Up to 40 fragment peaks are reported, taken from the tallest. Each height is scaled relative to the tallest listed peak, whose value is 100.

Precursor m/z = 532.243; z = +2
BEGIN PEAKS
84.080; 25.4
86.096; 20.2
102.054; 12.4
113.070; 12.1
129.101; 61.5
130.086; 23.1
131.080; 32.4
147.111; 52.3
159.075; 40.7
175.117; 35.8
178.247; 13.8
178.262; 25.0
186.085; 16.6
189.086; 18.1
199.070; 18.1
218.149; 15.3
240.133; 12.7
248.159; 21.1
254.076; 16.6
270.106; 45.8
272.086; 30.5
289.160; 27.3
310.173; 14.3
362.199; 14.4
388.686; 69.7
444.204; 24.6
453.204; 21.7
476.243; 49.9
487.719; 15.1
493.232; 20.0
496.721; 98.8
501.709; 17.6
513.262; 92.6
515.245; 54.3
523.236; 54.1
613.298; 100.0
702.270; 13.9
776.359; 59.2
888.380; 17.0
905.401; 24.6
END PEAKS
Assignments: 613.30 is y5; 496.72 is y8++; 388.69 is y6++; 129.10 is y1-H2O; 776.36 is y6; 523.24 is precursor-H2O++; 147.11 is y1; 476.24 is y4; 270.11 is b3-H2O; 159.08 is b2; 131.08 is a2; 84.08 is Imm-K-NH3; 905.40 is y7; 444.20 is y7-H2O++; 130.09 is y1-NH3; 453.20 is y7++; 248.16 is y2; 888.38 is y7-NH3; 487.72 is y8-H2O++; 362.20 is y3; 702.27 is b6; 102.05 is Imm-E
Rank 1: ASEYHNNTK [99%]
PTMs: none
Theoretical neutral mass: 1062.4730 Da
Backbone bonds with an ion: 8 of 8
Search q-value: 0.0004
Termini: one end was not made by the enzyme

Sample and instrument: The sample: organism: Saccharomyces cerevisiae. Proteins were proteolysed with trypsin. Fragmentation = HCD.